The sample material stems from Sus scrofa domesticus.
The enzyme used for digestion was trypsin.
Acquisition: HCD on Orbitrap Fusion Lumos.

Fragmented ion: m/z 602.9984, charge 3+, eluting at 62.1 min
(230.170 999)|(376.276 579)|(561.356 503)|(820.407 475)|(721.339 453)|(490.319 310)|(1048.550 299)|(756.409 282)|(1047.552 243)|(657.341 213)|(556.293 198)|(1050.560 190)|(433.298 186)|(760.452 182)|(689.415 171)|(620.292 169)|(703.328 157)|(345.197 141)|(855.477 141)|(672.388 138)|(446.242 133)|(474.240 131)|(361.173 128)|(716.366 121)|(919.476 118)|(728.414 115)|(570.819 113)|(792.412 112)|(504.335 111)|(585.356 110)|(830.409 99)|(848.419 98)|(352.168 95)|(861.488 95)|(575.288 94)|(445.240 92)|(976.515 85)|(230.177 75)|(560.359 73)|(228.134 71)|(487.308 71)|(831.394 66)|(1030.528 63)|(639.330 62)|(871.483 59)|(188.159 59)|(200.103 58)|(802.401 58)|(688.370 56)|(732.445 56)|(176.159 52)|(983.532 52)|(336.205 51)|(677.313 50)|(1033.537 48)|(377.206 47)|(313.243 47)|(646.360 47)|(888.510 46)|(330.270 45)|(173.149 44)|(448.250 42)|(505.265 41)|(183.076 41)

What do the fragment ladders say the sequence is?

The 3+ precursor at m/z 602.9984 corresponds to a neutral mass of 1805.973 Da.

We read the y series from the C-terminus, starting from water plus a proton (19.018):
y1 376.276: +357.258 = K(+229.16)
y2 504.335: +128.059 = Q
y3 561.356: +57.021 = G
y4 689.415: +128.059 = Q
y5 760.452: +71.037 = A
y6 888.510: +128.058 = Q
Going from the last y ion to the whole peptide (MH+): 918.47 = residues not identified by this step

Take a proton (1.007) as the start and read the b series from the N-terminus:
b1 377.206: +376.199 = M(+15.99) with the terminal +229.16
b2 505.265: +128.059 = Q
b3 620.292: +115.027 = D
b4 721.339: +101.047 = T
b5 820.407: +99.068 = V
b6 919.476: +99.069 = V

Peptide matched to the spectrum: [TMT6plex]-M[Oxidation]QDTVVQAQGQK[TMT6plex], computed mass 1805.971 Da.

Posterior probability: 0.99
Fragment ions: 200.103 = QA internal; 228.134 = VQ internal; 230.170 = tag ion; 376.276 = y1; 377.206 = b1; 487.308 = y2-NH3; 504.335 = y2; 505.265 = b2; 556.293 = b3-CH4SO; 561.356 = y3; 620.292 = b3; 657.341 = b4-CH4SO; 672.388 = y4-NH3; 689.415 = y4; 703.328 = b4-H2O; 721.339 = b4; 756.409 = b5-CH4SO; 760.452 = y5; 792.412 = a5; 802.401 = b5-H2O; 820.407 = b5; 855.477 = b6-CH4SO; 871.483 = y6-NH3; 888.510 = y6; 919.476 = b6; 983.532 = b7-CH4SO